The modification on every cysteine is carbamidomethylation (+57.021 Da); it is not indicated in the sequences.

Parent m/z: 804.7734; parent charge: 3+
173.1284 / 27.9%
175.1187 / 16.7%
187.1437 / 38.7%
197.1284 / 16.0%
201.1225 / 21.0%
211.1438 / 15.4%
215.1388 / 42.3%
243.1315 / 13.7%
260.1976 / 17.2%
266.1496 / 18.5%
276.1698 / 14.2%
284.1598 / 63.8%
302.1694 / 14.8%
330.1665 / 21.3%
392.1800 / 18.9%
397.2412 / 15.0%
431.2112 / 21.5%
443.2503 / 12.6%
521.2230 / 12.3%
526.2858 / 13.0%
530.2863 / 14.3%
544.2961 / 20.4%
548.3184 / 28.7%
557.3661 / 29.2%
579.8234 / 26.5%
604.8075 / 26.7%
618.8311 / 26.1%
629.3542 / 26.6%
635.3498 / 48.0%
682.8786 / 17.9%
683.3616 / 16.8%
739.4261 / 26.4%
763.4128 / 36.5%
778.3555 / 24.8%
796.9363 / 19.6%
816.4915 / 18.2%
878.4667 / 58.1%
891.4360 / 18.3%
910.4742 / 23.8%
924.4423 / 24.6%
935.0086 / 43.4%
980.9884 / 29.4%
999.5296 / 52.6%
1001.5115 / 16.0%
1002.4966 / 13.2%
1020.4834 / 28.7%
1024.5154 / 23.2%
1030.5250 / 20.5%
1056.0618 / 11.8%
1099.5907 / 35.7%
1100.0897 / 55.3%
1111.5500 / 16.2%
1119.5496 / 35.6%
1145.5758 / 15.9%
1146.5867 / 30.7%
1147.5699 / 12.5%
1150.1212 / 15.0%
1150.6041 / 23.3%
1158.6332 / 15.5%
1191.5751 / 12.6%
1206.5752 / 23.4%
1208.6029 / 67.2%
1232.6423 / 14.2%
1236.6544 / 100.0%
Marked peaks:
- y2 +LK, 260.1976
- y3++ +I, 187.1437
- y5 +PS, 557.3661
- y8 +SAT, 816.4915
- y12, 1236.6544
- y12++, 618.8311
- y13++ +K, 682.8786
- y14++ +L, 739.4261
- y15++ +D, 796.9363
- y16++ +Y, 878.4667
- y17++ +I, 935.0086
- y18++ +E, 999.5296
- y19++ +I, 1056.0618
- y20++ +S, 1099.5907
- y21++ +T, 1150.1212
- b2 +IT, 215.1388
- b3 +S, 302.1694
- b5 +IE, 544.2961
- b2-H2O, 197.1284
- b3-H2O, 284.1598
- b4-H2O, 397.2412
- b5-H2O, 526.2858
- b10-H2O, 1158.6332
- b10-H2O++, 579.8234
- internal SI-CO, 173.1284
- internal SI, 201.1225
- internal IE, 243.1315
- internal SIE, 330.1665
- internal IYD, 392.1800
- internal TSIE, 431.2112
- internal SIEI, 443.2503
- internal EIYD, 521.2230
- y20++ isotope, 1100.0897
Suggested sequence: ITSIEIYDLKPEGHSATPSILK (prob. 99%)
Modified residues: none; Calculated mass: 2411.2948 Da; Precursor mass error: +1.5 ppm; Explained intensity: 56%; Protein match: Uncharacterized protein (A0A7M7IVX4); Protein positions: 71-92; Protein's organism: Nasonia vitripennis; Order not shown by the fragments: P11-H14, S15-T17, P18-S19, L21-K22
Apparently also in the isolation window: FKPLVSESCASPSNFQSPYLR (3+), giving y1 175.1187, b2 276.1698, y4 548.3184, y5 635.3498, y6 763.4128, y7 910.4742, y8 1024.5154, y9 1111.5500, b10 1119.5496, b11 1206.5752, y10 1208.6029

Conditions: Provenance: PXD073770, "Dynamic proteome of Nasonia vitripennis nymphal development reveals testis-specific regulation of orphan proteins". The sample is from Nasonia vitripennis. Digestion enzyme: trypsin. Instrument for these spectra: Q Exactive HF.